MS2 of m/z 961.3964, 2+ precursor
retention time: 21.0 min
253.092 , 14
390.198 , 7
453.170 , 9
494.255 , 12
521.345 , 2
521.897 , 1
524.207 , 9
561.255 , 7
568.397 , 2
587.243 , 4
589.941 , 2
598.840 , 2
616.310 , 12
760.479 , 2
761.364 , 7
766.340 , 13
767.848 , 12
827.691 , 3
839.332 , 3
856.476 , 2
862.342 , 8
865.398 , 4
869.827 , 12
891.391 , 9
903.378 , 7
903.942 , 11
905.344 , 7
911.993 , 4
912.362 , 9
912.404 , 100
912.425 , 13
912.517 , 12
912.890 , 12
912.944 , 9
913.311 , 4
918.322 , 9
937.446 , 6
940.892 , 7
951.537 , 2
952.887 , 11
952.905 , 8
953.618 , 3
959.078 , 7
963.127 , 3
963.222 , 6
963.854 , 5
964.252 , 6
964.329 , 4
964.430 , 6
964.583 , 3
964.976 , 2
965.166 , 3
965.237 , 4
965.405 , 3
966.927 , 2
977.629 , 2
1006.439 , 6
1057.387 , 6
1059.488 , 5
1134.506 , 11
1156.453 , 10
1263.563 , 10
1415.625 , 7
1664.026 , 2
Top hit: AAEHDLEVAS[+79.9663]EEEQER
ID confidence: probable
PTMs: phosphorylation on S10
Theoretical neutral mass: 1920.7738 Da
Mass error: +2.3 ppm
Matched intensity: 40%
Bond coverage: 4 of 15
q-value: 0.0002
Protein's organism: Homo sapiens
Neutral mass: 1920.778 Da
Order not fixed by the main ion series: A1-D5, L6-E7, A9-E12, E13-R16
Assigned peaks:
ion	m/z
int. AEHD	453.170
b5	524.207
y4	561.255
b7	766.340
b8	865.398
precursor-H3PO4++	912.404
precursor-NH3++	952.887
y8	1057.387
b11-H3PO4	1134.506
y9	1156.453
b12-H3PO4	1263.563
y12-H3PO4	1415.625

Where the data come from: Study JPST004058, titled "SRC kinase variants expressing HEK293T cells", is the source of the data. Taxon: Homo sapiens. Sample conditions: strain: HEK293T; material: cell lysate; extract: TiO2 phosphopeptide enrichment. Proteins were subjected to digestion with trypsin.